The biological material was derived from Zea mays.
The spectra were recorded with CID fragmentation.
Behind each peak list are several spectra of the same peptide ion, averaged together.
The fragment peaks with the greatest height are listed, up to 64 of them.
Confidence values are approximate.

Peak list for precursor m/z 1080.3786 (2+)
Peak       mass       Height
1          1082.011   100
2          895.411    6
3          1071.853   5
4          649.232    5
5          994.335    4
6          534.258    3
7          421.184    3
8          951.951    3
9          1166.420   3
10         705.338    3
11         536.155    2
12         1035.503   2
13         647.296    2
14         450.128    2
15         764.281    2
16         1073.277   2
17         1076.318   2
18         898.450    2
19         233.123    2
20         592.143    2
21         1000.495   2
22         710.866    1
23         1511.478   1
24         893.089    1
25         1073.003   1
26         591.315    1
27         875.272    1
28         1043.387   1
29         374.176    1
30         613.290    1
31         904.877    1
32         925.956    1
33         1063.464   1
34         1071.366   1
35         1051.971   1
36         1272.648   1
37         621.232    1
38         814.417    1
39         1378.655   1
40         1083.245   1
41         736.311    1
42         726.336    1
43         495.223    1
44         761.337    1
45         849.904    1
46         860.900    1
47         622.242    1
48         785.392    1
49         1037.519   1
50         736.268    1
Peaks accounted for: {"421.184": "y3", "534.258": "y4", "536.155": "b5", "649.232": "b6", "764.281": "b7", "994.335": "b9", "1166.420": "b11", "1511.478": "b14", "1071.366": "p-H2O^2", "1071.853": "p-NH3^2"}
Peptide call: SSMDDIDDDGDDDDDLDMR
Probability: 90%
Mods: none | Matched intensity: 15% | Cleavages seen: 8 of 18 | Order not shown by the fragments: S1-D5, G10-D11, D17-R19